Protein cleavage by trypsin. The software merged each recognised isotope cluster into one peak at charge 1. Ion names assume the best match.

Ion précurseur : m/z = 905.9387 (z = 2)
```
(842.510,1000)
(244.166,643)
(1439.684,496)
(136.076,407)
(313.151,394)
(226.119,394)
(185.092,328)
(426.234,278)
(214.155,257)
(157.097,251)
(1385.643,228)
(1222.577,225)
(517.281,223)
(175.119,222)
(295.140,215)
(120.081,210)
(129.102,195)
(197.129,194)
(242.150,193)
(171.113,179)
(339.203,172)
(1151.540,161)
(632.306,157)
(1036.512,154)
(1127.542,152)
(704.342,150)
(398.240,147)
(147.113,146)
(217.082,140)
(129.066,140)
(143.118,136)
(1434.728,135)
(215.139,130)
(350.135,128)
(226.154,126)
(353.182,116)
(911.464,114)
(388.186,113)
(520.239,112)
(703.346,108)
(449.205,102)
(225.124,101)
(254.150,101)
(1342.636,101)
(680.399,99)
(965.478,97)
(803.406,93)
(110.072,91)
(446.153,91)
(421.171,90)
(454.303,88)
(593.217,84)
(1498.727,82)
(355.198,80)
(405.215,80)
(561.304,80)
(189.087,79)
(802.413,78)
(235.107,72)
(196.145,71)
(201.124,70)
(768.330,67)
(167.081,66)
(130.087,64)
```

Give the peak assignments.
244.166,y2
136.076,Y immonium
313.151,b3
185.092,b2
426.234,b4
157.097,a2
1385.643,y12
1222.577,y11
517.281,y4
295.140,b3-H2O
129.102,y1-H2O
339.203,int(PQL)
1151.540,y10
632.306,y5
1036.512,y9
398.240,a4
147.113,y1
350.135,int(YAD)
226.154,y2-H2O
703.346,y6
449.205,int(DAYV)
965.478,y8
421.171,int(YADA)
1498.727,y13
405.215,int(QLY)
802.413,y7
167.081,b2-H2O
130.087,y1-NH3

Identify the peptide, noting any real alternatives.
SPQLYADAYVADC(cam)LPK (prob. 0.99)